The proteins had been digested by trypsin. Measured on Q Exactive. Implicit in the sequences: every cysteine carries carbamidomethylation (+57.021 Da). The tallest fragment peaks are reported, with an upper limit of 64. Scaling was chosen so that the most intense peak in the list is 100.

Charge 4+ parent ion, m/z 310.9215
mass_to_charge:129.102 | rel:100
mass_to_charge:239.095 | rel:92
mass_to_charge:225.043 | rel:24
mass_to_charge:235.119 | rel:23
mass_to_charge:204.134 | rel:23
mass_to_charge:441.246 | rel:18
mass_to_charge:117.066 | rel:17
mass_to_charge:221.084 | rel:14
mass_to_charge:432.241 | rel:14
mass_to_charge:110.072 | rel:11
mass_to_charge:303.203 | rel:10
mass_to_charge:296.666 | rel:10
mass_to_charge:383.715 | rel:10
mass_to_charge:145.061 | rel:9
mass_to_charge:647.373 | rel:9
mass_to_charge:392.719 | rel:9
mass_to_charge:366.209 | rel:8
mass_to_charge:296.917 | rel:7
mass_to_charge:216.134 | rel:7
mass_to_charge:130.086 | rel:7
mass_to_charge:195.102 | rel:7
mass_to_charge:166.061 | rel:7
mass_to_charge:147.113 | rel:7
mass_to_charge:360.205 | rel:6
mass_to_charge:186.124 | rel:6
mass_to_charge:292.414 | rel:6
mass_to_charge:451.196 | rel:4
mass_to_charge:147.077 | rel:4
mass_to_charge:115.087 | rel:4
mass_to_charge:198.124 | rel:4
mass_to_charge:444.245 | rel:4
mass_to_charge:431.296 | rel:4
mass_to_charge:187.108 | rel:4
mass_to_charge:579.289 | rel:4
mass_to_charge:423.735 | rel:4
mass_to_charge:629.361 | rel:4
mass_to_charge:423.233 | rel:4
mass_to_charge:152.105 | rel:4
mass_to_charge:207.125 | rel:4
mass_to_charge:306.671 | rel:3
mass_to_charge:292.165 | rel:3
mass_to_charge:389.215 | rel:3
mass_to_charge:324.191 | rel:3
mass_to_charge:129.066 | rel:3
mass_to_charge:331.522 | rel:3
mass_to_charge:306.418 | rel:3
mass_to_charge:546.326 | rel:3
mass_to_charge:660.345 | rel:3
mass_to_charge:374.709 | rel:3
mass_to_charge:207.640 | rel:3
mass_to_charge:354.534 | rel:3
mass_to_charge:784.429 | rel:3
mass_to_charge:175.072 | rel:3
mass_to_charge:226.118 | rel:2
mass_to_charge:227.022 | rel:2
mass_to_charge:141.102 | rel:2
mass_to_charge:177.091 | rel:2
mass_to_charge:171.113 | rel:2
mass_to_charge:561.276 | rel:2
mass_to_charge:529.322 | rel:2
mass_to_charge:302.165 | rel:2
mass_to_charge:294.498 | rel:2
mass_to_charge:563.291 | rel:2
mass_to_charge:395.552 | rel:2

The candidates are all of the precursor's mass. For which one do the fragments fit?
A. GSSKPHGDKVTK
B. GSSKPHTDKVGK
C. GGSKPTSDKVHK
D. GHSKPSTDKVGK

The peptide is GSSKPHTDKVGK (B). Matches among the b and y ions: 9 for A, 14 for B, 1 for C and 8 for D.

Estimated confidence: 0.99
Annotation: imm(H) = 110.072; a2 = 117.066; y1-H2O = 129.102; y1-NH3 = 130.086; b2 = 145.061; y1 = 147.113; y3++ = 152.105; y2-H2O = 186.124; y2-NH3 = 187.108; y2 = 204.134; y4-NH3++ = 207.640; y8+++ = 294.498; y11++++ = 296.666; y11++++ isotope = 296.917; y3 = 303.203; parent-H2O++++ = 306.418; parent-H2O++++ isotope = 306.671; y6++ = 324.191; y10+++ = 366.209; y7-H2O++ = 383.715; y7++ = 392.719; y4 = 431.296; y8-H2O++ = 432.241; y8++ = 441.246; int TDKV = 444.245; int PHTD = 451.196; y5 = 546.326; int PHTDK = 579.289; y6-H2O = 629.361; y6 = 647.373; y7 = 784.429